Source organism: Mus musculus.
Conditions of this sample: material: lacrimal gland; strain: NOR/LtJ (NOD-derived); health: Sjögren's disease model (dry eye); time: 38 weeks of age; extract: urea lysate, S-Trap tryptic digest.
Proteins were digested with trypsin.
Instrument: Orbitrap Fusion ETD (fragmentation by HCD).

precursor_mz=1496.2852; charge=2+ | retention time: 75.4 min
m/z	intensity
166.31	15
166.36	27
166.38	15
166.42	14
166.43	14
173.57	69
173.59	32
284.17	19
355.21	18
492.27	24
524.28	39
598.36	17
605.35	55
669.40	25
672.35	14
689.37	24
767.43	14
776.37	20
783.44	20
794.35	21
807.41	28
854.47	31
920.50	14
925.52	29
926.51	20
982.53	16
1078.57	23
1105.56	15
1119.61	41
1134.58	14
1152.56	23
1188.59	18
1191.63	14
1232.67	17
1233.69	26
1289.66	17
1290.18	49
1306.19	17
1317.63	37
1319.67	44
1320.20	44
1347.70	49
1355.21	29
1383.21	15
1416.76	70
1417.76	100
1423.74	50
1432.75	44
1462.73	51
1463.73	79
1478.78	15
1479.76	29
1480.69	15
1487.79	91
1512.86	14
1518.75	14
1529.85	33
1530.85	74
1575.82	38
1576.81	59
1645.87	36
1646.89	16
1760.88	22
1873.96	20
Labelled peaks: y2 at 284.17 | y3 at 355.21 | y4 at 492.27 | y5 at 605.35 | y7 at 807.41 | y8 at 920.50 | y10 at 1078.57 | y11 at 1191.63 | y14 at 1416.76 | y15 at 1529.85 | y26(2+) at 1289.66 | b6 at 598.36 | b7 at 669.40 | b8 at 783.44 | b9 at 854.47 | b10 at 925.52 | b11 at 982.53 | b12 at 1119.61 | b13 at 1232.67 | b14 at 1347.70 | b15 at 1462.73 | b16 at 1575.82 | y24-H2O(2+) at 1188.59 | y29-NH3(2+) at 1423.74 | precursor-NH3(2+) at 1487.79 | y14 M+1 at 1417.76 | b15 M+1 at 1463.73 | b16 M+1 at 1576.81
Possible sequences:
1) KVADALANAAGHLDDLPGALSALSDLHAHK	firm
PTMs: none
Elemental formula: C130H211N39O42
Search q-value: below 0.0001
Precursor neutral mass: 2990.556 Da